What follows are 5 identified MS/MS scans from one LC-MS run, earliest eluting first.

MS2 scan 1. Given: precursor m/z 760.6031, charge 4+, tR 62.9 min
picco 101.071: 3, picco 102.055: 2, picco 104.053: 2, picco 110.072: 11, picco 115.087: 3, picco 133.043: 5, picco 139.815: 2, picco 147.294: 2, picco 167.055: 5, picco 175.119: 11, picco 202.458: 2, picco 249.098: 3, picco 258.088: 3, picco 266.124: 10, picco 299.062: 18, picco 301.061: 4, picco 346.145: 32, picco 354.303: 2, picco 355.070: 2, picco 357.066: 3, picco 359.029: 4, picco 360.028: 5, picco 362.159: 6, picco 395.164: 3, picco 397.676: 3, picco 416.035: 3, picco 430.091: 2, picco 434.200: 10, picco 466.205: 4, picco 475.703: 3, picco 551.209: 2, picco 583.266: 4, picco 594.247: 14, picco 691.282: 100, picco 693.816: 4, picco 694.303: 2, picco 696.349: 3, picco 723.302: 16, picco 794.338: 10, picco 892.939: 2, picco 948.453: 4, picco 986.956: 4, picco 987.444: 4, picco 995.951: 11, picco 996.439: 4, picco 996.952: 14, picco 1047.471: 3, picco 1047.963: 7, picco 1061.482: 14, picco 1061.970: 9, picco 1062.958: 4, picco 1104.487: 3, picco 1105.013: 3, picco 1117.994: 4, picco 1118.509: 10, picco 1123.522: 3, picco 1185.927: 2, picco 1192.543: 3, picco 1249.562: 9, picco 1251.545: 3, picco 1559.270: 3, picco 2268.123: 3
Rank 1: HQEAQEAC[Carbamidomethyl]SSQGLILHGSGMLLPC[Carbamidomethyl]GSDR at M+1 - 85% or HQEAQEAC[Carbamidomethyl]SSQ[Deamidated]GLILHGSGMLLPC[Carbamidomethyl]GSDR - 5%
The extra dalton could be deamidation or an isotope peak.
Peak labels, taking the likeliest candidate:
m/z 101.071: Q immonium
m/z 102.055: E immonium
m/z 104.053: M immonium
m/z 110.072: H immonium
m/z 133.043: C(cam) immonium
m/z 175.119: y1
m/z 249.098: b2-NH3
m/z 258.088: int. PC[Carbamidomethyl]
m/z 266.124: b2
m/z 346.145: y6(2+)
m/z 362.159: b6(2+)
m/z 395.164: b3
m/z 397.676: b7(2+)
m/z 434.200: y4
m/z 466.205: b4
m/z 691.282: y6
m/z 693.816: y13(2+)
m/z 723.302: b6
m/z 794.338: b7
m/z 986.956: b19-H2O(2+)
m/z 987.444: b19-NH3(2+)
m/z 995.951: b19(2+)
m/z 1061.482: b20(2+)
m/z 1192.543: y11
m/z 1249.562: y12

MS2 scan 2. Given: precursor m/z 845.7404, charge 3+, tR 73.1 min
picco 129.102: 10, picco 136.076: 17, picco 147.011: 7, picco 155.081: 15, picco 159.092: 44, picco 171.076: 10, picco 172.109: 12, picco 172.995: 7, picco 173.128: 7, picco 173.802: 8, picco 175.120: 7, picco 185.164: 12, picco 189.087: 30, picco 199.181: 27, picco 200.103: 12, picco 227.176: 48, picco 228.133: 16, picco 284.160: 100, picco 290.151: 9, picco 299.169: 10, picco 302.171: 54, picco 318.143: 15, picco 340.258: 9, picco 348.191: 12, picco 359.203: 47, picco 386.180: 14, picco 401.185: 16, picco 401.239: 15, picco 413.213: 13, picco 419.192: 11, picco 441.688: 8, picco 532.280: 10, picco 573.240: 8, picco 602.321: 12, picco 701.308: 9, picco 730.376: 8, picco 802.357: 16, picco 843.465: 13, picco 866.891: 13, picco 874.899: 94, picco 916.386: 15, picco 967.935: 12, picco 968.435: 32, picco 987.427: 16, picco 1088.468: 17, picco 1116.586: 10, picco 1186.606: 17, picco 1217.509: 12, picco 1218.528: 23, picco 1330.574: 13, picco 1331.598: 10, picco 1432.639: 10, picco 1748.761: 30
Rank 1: TSLVQAWPGYTLETANTQC[Carbamidomethyl]HEK at M+1 - 90%
Peak labels:
m/z 129.102: y1-H2O
m/z 136.076: Y immonium
m/z 155.081: int. PG
m/z 159.092: W immonium
m/z 171.076: b2-H2O
m/z 172.109: int. QA-CO
m/z 189.087: b2
m/z 200.103: int. QA
m/z 228.133: int. VQ
m/z 284.160: b3-H2O
m/z 299.169: int. VQA
m/z 302.171: b3
m/z 318.143: int. PGY
m/z 386.180: int. QAW
m/z 401.239: b4
m/z 413.213: y3
m/z 419.192: int. PGYT
m/z 573.240: y4
m/z 701.308: y5
m/z 802.357: y6
m/z 874.899: y15(2+)
m/z 916.386: y7
m/z 967.935: y16(2+)
m/z 968.435: y16(2+) M+1
m/z 987.427: y8
m/z 1088.468: y9
m/z 1186.606: b11-H2O
m/z 1217.509: y10
m/z 1748.761: y15

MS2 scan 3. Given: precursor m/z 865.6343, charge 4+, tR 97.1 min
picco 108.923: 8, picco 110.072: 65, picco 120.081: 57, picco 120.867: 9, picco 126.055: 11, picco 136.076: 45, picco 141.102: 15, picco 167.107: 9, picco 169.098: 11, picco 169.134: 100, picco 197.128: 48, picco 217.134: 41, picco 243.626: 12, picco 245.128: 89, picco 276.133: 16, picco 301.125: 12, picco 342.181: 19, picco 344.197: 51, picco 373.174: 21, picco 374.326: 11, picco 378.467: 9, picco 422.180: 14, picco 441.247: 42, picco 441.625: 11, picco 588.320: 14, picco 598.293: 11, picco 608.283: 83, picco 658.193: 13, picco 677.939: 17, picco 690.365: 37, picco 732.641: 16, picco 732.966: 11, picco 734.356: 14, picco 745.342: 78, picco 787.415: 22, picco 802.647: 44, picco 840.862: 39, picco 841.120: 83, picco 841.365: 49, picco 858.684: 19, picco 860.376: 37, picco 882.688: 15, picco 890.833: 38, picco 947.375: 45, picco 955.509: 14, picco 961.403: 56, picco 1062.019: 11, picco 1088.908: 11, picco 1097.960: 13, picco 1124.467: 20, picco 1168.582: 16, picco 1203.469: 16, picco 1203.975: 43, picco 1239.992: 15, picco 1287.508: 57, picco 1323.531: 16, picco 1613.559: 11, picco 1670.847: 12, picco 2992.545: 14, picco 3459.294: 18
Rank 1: VPPFVFQAPAPDYHLDYC[Carbamidomethyl]SMYTDHSVC[Carbamidomethyl]SR - 90%
Peak labels:
m/z 110.072: H immonium
m/z 120.081: F immonium
m/z 136.076: Y immonium
m/z 141.102: int. AP-CO
m/z 169.098: int. AP
m/z 169.134: a2
m/z 197.128: b2
m/z 245.128: y2-NH3
m/z 276.133: int. FQ
m/z 301.125: int. YH
m/z 342.181: int. PPF
m/z 344.197: int. PFV
m/z 373.174: y6(2+)
m/z 422.180: y3
m/z 441.247: b4
m/z 608.283: y5
m/z 745.342: y6
m/z 802.647: y19(3+)
m/z 840.862: y28(4+)
m/z 841.120: y28(4+) M+1
m/z 841.365: y28(4+) M+2
m/z 858.684: y21(3+)
m/z 860.376: y7
m/z 890.833: y14(2+)
m/z 947.375: y15(2+)
m/z 961.403: y8
m/z 1088.908: y17-NH3(2+)
m/z 1124.467: y9
m/z 1203.469: y19(2+)
m/z 1203.975: y19(2+) M+1
m/z 1287.508: y21(2+)

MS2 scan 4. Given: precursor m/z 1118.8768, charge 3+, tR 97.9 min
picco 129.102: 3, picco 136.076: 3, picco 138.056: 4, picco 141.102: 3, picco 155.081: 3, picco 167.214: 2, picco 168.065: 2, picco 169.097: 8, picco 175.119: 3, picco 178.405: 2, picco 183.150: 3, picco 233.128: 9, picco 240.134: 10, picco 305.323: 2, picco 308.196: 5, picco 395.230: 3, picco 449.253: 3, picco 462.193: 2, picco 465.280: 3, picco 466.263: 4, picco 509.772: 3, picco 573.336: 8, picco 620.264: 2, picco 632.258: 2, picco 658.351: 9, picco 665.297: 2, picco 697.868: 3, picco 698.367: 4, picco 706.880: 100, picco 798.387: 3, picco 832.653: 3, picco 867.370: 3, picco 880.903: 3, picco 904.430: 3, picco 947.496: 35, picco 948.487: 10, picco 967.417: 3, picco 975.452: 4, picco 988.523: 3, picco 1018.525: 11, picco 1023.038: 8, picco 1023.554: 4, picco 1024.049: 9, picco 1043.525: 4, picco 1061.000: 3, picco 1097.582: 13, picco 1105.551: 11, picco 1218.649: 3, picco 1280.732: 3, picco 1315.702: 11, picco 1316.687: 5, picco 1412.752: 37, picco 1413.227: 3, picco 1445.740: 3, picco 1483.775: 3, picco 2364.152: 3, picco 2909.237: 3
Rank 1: GPYSNPYSTPYSGPYPAAAPPLSAPNYPTISR at M+1 - 90%
Peak labels:
m/z 136.076: Y immonium
m/z 141.102: int. PA-CO
m/z 155.081: b2
m/z 169.097: int. PA
m/z 175.119: y1
m/z 240.134: int. PAA
m/z 308.196: int. PPL
m/z 395.230: int. PPLS
m/z 466.263: int. PPLSA
m/z 509.772: y9(2+)
m/z 573.336: y5
m/z 658.351: y12(2+)
m/z 665.297: int. PYSGPY
m/z 697.868: y13-H2O(2+)
m/z 698.367: y13-NH3(2+)
m/z 706.880: y13(2+)
m/z 947.496: y8
m/z 967.417: b9
m/z 1018.525: y9
m/z 1105.551: y10
m/z 1218.649: y11
m/z 1315.702: y12
m/z 1412.752: y13
m/z 1483.775: y14

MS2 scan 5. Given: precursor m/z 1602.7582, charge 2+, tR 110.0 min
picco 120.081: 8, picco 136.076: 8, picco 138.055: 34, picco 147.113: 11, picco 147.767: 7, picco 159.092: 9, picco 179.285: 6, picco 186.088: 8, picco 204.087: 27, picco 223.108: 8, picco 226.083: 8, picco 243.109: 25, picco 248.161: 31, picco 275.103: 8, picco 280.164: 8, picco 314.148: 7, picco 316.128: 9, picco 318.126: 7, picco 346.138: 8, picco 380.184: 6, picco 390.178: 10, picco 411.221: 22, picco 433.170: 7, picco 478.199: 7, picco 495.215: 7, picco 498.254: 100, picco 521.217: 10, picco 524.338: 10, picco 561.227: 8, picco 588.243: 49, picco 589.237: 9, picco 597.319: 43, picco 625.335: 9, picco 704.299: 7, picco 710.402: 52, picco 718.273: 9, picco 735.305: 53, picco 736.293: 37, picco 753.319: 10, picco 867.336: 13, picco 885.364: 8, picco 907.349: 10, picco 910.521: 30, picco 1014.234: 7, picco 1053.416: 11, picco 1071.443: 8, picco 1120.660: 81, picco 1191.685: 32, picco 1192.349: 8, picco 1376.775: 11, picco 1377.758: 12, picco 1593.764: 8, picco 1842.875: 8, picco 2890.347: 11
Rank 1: EYANQFMWEYSTNYGQAPLSLLVSYTK at M+1 - 90%
Peak labels:
m/z 120.081: F immonium
m/z 136.076: Y immonium
m/z 147.113: y1
m/z 159.092: W immonium
m/z 186.088: int. AN
m/z 243.109: int. NQ
m/z 248.161: y2
m/z 275.103: b2-H2O
m/z 314.148: int. ANQ
m/z 316.128: int. WE
m/z 318.126: int. MW
m/z 346.138: b3-H2O
m/z 390.178: int. NQF
m/z 411.221: y3
m/z 478.199: b4
m/z 498.254: y4
m/z 521.217: int. NQFM
m/z 588.243: b5-H2O
m/z 597.319: y5
m/z 710.402: y6
m/z 735.305: b6-H2O
m/z 736.293: b6-NH3
m/z 753.319: b6
m/z 867.336: b7-NH3
m/z 910.521: y8
m/z 1053.416: b8-NH3
m/z 1120.660: y10
m/z 1191.685: y11
m/z 1376.775: y13
m/z 1593.764: p-NH3(2+)

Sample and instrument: The sample was sourced from Homo sapiens. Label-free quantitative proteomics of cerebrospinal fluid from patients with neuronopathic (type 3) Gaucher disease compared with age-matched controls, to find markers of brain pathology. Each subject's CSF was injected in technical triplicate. The spectra were recorded with HCD fragmentation.